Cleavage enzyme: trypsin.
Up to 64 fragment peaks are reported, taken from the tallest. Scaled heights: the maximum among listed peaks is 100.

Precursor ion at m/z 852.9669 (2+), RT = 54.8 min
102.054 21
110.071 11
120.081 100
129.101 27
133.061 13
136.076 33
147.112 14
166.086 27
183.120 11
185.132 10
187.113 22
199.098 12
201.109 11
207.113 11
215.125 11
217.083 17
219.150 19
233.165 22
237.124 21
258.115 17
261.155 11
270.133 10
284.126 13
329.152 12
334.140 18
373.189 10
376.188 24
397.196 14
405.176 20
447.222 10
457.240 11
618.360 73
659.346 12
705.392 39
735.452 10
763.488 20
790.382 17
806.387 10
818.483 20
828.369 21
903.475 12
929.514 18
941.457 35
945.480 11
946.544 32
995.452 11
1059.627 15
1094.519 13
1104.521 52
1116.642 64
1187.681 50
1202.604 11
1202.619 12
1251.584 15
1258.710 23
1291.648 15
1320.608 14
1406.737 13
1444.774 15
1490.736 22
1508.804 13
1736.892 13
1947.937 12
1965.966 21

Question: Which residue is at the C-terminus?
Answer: K, lysine.

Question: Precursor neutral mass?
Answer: Applying (m/z − 1.00728) × 2 yields 1703.919 Da.

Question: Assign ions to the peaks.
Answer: 120.081 [imm(F)] | 129.101 [y1-H2O] | 147.112 [y1] | 233.165 [a2] | 261.155 [b2] | 334.140 [internal FDA] | 373.189 [internal PQF] | 376.188 [b3] | 405.176 [internal FDAA] | 447.222 [b4] | 618.360 [y5] | 705.392 [y6] | 818.483 [y7] | 929.514 [y8-NH3] | 946.544 [y8] | 1059.627 [y9] | 1116.642 [y10] | 1187.681 [y11] | 1258.710 [y12] | 1444.774 [y14]

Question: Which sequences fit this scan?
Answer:
* IFDAAAGIQLSPQFVK: high, 99%

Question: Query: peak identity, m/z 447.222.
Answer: The signal at m/z 447.222 corresponds to b4, namely the first 4 residues (IFDA), charge 1+.

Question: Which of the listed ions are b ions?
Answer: b2, b3 and b4.